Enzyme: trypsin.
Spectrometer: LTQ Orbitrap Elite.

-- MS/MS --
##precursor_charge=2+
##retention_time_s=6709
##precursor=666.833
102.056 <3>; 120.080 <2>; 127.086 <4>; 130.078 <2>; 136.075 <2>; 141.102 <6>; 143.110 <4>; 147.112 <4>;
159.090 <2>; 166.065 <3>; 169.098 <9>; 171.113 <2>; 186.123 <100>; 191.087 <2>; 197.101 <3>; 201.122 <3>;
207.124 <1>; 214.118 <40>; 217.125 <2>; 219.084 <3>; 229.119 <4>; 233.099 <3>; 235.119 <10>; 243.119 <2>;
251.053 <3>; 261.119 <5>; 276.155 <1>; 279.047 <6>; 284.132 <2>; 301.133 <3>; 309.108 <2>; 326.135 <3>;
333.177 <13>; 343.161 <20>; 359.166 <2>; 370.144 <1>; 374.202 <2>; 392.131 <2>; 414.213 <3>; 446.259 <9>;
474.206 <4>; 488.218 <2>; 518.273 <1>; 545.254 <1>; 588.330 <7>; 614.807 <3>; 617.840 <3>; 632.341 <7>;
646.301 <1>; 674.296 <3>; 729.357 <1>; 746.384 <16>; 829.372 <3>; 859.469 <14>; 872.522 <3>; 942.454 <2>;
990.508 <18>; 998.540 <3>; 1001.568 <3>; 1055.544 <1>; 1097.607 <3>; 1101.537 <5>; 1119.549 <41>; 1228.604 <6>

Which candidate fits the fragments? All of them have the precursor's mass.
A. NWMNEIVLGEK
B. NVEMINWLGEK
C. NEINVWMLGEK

Result: B, NVEMINWLGEK. How many b and y ions match? 5 for A, 12 for B and 4 for C.

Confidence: 0.99
Assigned peaks: {"147.112": "y1+", "276.155": "y2+", "333.177": "y3+", "446.259": "y4+", "632.341": "y5+", "746.384": "y6+", "859.469": "y7+", "990.508": "y8+", "1119.549": "y9+", "214.118": "b2+", "343.161": "b3+", "474.206": "b4+", "729.357": "y6-NH3+", "1101.537": "y9-H2O+", "326.135": "b3-NH3+", "186.123": "a2+", "171.113": "internal LG", "201.122": "internal VE-CO", "229.119": "internal VE", "414.213": "internal INW", "488.218": "internal EMIN", "545.254": "internal MINW", "102.056": "imm. E", "159.090": "imm. W"}
Probably mixed in: C(+45.99)ELLEEYNFK/2 at m/z 667.29, with b2+ 279.047, b3+ 392.131, y6+ 829.372, y7+ 942.454, y8+ 1055.544